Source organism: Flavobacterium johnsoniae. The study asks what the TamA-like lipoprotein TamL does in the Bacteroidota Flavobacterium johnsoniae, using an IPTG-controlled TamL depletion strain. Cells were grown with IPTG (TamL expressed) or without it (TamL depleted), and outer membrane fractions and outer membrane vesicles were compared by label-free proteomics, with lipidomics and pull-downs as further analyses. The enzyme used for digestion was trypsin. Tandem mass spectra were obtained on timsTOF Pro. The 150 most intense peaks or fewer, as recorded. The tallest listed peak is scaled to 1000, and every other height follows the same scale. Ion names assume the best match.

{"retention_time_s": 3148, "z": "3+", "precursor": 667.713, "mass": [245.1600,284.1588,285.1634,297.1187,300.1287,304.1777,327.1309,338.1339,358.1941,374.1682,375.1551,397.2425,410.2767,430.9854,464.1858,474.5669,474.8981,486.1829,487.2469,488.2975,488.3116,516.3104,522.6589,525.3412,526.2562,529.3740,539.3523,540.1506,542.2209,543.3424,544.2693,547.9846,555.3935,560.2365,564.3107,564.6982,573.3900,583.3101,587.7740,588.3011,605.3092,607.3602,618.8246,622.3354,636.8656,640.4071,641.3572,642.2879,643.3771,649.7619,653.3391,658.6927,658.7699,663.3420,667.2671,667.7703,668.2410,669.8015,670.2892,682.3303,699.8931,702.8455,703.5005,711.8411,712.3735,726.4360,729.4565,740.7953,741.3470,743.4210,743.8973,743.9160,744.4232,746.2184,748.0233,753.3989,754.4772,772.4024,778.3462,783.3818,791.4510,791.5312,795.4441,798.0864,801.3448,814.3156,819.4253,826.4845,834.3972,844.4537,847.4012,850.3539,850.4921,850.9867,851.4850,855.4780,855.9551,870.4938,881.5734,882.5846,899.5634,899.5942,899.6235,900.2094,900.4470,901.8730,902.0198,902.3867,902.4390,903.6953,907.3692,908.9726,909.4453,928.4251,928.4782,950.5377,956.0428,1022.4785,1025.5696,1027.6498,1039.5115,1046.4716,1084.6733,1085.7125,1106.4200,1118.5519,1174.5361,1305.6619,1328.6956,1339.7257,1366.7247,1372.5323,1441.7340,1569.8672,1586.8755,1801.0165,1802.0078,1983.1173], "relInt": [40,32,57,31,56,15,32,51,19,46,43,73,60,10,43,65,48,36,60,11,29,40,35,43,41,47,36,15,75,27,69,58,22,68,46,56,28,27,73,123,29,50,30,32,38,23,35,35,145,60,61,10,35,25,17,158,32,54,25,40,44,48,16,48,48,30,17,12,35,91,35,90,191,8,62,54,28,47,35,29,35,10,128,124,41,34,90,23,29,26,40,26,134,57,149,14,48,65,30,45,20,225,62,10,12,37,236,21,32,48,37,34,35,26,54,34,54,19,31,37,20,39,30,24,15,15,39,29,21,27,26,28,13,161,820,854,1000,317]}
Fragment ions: {"573.39": "y5", "899.59": "y8 +PTK", "1027.65": "y9 +Q", "1084.67": "y10 +G", "607.36": "y11²⁺ +E", "699.89": "y13²⁺ +NA", "743.42": "y14²⁺ +S", "1586.88": "y15 +T", "850.49": "y16²⁺ +I", "1801.02": "y17 +T", "950.54": "y18²⁺ +V", "516.31": "b5", "555.39": "y5-H2O", "881.57": "y8-H2O", "1569.87": "y15-NH3", "284.16": "b3-H2O", "397.24": "b4-H2O", "900.45": "b9-NH3", "488.31": "a5", "374.17": "internal TSNA", "539.35": "internal PTKVL", "640.41": "internal PTKVLT", "743.92": "y14²⁺ M+1", "850.99": "y16²⁺ M+1", "1802.01": "y17 M+1"}
Hits:
  TVTITSNAEGQPTKVLTIK	0.99
PTMs: none
Molecular formula: C87H153N23O30
Calculated monoisotopic mass: 2000.1154 Da
Backbone bonds with an ion: 11 of 18
Taxon: Flavobacterium johnsoniae
Measured neutral mass: 2000.117 Da